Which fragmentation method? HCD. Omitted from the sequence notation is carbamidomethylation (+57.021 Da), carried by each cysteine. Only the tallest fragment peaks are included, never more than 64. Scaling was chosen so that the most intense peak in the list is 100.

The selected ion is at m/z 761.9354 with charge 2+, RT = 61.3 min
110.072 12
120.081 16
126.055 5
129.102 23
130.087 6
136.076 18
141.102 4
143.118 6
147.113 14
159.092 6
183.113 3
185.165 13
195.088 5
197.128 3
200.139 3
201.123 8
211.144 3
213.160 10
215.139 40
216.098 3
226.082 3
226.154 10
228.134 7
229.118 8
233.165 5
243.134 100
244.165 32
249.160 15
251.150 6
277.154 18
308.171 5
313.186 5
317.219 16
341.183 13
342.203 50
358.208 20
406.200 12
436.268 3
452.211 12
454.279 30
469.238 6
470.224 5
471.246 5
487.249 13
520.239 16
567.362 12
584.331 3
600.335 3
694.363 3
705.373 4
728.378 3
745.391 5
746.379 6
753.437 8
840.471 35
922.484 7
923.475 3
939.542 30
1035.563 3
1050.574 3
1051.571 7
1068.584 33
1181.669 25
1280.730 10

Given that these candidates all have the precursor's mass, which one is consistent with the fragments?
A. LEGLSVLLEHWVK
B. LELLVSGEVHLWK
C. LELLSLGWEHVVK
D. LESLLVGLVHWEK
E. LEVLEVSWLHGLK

It is E, LEVLEVSWLHGLK. Ion matches (b and y): 3 for A, 4 for B, 4 for C, 3 for D and 13 for E.

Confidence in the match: firm
Fragment assignments: {"H immonium": 110.072, "y1-H2O": 129.102, "y1-NH3": 130.087, "y1": 147.113, "W immonium": 159.092, "internal-VL-CO": 185.165, "internal-HG": 195.088, "internal-EV-CO": 201.123, "internal-VL": 213.160, "a2": 215.139, "internal-EV": 229.118, "b2": 243.134, "internal-LH": 251.150, "internal-LHG": 308.171, "y3": 317.219, "b3": 342.203, "y4-H2O": 436.268, "y4": 454.279, "internal-EVLE": 471.246, "y5": 567.362, "b5": 584.331, "y6": 753.437, "y7": 840.471, "y8": 939.542, "y9-H2O": 1050.574, "y9": 1068.584, "y10": 1181.669, "y11": 1280.730}